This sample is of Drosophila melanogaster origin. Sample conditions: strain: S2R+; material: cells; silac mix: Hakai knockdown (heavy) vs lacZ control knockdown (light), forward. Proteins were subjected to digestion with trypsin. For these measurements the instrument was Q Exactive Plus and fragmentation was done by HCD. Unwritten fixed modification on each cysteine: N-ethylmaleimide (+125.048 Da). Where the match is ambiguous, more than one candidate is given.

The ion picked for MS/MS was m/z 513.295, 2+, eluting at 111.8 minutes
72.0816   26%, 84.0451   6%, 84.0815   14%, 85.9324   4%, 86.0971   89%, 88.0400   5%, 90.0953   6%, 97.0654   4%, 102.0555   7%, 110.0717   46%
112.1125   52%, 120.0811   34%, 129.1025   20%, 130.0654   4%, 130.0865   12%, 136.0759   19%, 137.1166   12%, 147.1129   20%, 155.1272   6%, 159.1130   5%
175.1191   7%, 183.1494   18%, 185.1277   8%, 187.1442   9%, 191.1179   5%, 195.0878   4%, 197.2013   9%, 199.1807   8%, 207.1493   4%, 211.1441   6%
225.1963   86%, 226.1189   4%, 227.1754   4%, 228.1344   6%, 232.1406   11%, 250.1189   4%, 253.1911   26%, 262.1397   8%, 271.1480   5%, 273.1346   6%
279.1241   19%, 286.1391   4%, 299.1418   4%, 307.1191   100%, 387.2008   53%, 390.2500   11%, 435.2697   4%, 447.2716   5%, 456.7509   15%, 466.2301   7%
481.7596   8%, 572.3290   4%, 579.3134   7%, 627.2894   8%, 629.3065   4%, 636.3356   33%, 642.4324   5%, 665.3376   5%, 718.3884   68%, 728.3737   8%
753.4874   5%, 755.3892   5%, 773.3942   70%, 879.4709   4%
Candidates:
- [Delta:H(2)C(2)]-ILHGLGFDK - 40%
- anything else - 60%
Measured neutral mass: 1024.575 Da
Peak labels: y1 (147.1129), y2 (262.1397), y4 (466.2301), y5 (579.3134), y6 (636.3356), y7 (773.3942), y7^2+ (387.2008), b2 (253.1911), b3 (390.2500), b4 (447.2716), b8 (879.4709), y1-H2O (129.1025), y1-NH3 (130.0865), y7-H2O (755.3892), a1 (112.1125), a2 (225.1963), internal-HG (195.0878), internal-GLG (228.1344), immonium K-NH3 (84.0815), immonium L/I (86.0971), immonium D (88.0400), immonium H (110.0717), immonium F (120.0811)